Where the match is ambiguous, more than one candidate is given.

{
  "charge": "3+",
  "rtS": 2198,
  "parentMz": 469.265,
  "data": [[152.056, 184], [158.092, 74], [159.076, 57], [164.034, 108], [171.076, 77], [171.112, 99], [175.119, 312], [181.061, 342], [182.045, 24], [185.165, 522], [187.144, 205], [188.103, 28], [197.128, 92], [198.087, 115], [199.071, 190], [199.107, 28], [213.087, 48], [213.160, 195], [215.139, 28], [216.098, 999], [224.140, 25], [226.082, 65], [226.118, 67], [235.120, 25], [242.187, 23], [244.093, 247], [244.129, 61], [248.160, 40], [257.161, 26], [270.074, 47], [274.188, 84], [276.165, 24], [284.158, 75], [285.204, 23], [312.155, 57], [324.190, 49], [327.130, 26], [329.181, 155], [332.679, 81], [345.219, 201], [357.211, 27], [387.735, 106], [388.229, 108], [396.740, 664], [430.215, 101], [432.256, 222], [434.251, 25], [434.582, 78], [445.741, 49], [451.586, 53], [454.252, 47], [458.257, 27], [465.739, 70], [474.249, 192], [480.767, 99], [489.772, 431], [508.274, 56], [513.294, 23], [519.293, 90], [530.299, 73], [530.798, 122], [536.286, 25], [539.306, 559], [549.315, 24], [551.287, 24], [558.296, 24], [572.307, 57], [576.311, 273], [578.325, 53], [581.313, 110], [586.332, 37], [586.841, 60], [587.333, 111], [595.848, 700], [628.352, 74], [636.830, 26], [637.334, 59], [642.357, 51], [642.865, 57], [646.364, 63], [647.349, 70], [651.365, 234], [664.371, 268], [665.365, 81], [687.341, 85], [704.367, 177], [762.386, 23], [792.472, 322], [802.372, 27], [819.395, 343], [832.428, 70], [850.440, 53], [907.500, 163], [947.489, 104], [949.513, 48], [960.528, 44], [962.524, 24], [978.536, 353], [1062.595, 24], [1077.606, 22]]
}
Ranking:
1. SQLVADKRYPTK, very high
Chemical formula: C62H104N18O19 | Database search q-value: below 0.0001 | Taxon: Ruegeria pomeroyi | Order not shown by the fragments: S1-Q2, Y9-P10, T11-K12
Identified fragments: 216.098 b2; 595.848 y10++; 396.740 y6++; 539.306 y9++; 185.165 internal-LV-CO; 489.772 y8++; 978.536 y8; 792.472 y6; 664.371 y5; 651.365 y11-NH3++; 213.160 internal-LV; 199.071 b2-NH3; 907.500 y7; 329.181 b3; 530.798 y9-NH3++; 198.087 b2-H2O; 587.333 y10-NH3++; 388.229 y6-NH3++; 387.735 y6-H2O++; 480.767 y8-H2O++; 171.112 internal-VA; 530.299 y9-H2O++; 647.349 y5-NH3; 646.364 y5-H2O; 244.129 internal-DK; 586.841 y10-H2O++; 312.155 b3-NH3; 508.274 y4; 445.741 y7-NH3++; 454.252 y7++; 960.528 y8-H2O; 248.160 y2; 199.107 internal-PT; 188.103 a2; 285.204 internal-KR; 1077.606 y9

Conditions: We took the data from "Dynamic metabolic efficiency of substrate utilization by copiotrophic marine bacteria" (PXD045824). Species in the dataset: Alteromonas macleodii and Ruegeria pomeroyi DSS-3. Sample details: strain: DSS-3; material: cells; medium: glucose + acetate. For digestion, trypsin was used. These spectra were measured on Orbitrap Fusion.